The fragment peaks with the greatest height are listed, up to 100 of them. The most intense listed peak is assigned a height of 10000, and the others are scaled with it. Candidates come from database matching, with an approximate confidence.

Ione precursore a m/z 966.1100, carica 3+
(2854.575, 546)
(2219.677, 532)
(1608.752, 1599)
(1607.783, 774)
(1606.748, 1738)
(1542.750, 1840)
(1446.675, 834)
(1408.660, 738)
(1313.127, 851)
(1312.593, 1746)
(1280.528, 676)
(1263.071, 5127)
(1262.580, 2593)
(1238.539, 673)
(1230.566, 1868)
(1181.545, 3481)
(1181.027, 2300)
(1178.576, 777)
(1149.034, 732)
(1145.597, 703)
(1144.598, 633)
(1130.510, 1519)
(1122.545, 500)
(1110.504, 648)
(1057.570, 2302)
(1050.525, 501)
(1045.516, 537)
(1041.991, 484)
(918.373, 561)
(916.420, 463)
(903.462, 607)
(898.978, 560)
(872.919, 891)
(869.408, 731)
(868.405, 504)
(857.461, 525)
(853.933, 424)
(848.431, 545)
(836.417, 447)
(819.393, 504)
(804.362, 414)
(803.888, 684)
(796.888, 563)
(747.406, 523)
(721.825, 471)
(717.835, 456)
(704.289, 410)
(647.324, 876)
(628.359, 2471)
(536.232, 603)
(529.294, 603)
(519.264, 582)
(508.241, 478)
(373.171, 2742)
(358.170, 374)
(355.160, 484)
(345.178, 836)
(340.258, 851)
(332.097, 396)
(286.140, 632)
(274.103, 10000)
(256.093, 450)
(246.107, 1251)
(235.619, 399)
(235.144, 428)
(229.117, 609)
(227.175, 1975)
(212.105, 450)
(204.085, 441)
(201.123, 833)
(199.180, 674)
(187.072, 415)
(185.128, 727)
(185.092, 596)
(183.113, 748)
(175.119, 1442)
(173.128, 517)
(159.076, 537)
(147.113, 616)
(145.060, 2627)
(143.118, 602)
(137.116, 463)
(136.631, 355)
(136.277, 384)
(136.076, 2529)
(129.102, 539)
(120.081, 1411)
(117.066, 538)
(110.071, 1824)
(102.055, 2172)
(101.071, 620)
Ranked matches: {"SGEVYTC[+57.0215]QVEHPSMM[+15.9949]SPLTVQWSAR": "55%", "SGEVYTC[+57.0215]QVEHPSM[+15.9949]MSPLTVQWSAR": "45%"}
Protein: HLA class II histocompatibility antigen, DR beta 4 chain (HLA-DRB4, P13762); Species: Homo sapiens; Neutral mass: 2895.308 Da
Peaks accounted for (top candidate): 175.119 y1 | 519.264 y4 | 647.324 y5 | 1057.570 y9 | 529.294 y9^2 | 1144.598 y10 | 1606.748 y14 | 803.888 y14^2 | 1050.525 y18^2 | 1130.510 y19^2 | 1181.027 y20^2 | 1262.580 y21^2 | 145.060 b2 | 274.103 b3 | 373.171 b4 | 536.232 b5 | 1041.991 y18-17^2 | 1149.034 y20-64^2 | 1230.566 y21-64^2 | 256.093 b3-18 | 355.160 b4-18 | 117.066 a2 | 246.107 a3 | 345.178 a4 | 508.241 a5 | 159.076 int(SA) | 173.128 int(TV-28) | 183.113 int(TV-18) | 185.092 int(PS) | 187.072 int(GE) | 201.123 int(TV) | 229.117 int(EV) | 286.140 int(GEV) | 101.071 immonium Q | 102.055 immonium E | 110.071 immonium H | 136.076 immonium Y | 1145.597 y10 M+1

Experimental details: Sample species: Homo sapiens. Sample details: material: formalin-fixed paraffin-embedded tumor tissue; clinical group: diffuse large B-cell lymphoma; mixed: patient tumor and super-SILAC cell line standard; extract: tryptic peptides, strong anion exchange fractionation. Protease: trypsin. Fragmentation method: HCD.